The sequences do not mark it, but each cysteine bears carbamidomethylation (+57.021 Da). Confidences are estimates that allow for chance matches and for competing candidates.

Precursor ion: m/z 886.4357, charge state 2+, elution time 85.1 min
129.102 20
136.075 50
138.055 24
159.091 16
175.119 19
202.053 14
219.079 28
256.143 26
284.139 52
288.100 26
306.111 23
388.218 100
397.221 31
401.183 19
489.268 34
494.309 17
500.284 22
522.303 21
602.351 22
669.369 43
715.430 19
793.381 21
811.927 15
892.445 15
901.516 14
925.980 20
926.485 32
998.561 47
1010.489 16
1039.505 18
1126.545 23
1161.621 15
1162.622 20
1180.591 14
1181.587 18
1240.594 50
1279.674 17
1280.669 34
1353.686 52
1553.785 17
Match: AM[+15.9949]SILNSFVNDIFER (99%)
PTMs: oxidation on M2
Chemical formula: C78H122N20O25S
Calculated monoisotopic mass: 1770.8611 Da
Precursor error: -2.4 ppm
Explained intensity: 29%
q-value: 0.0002
Precursor neutral mass: 1770.857 Da
Stretches of unproven order: A1-M2, N10-E14
Identified fragments:
  175.119 y1
  219.079 b2
  288.100 b3-H2O
  306.111 b3
  401.183 b4-H2O
  793.381 y6
  892.445 y7
  1039.505 y8
  1126.545 y9
  1240.594 y10
  1353.686 y11
  1553.785 y13

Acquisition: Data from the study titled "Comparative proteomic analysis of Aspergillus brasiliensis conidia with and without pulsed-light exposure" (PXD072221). Material from Aspergillus brasiliensis CBS 101740 was analysed. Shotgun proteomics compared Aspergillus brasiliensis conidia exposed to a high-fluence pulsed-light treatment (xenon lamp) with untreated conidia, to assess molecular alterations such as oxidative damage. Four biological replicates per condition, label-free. Experimental condition: strain: CBS 101740; material: conidia; treatment: untreated control; dose: 0 J/cm2. The proteins were cleaved with trypsin. The measurements were made on Q Exactive HF.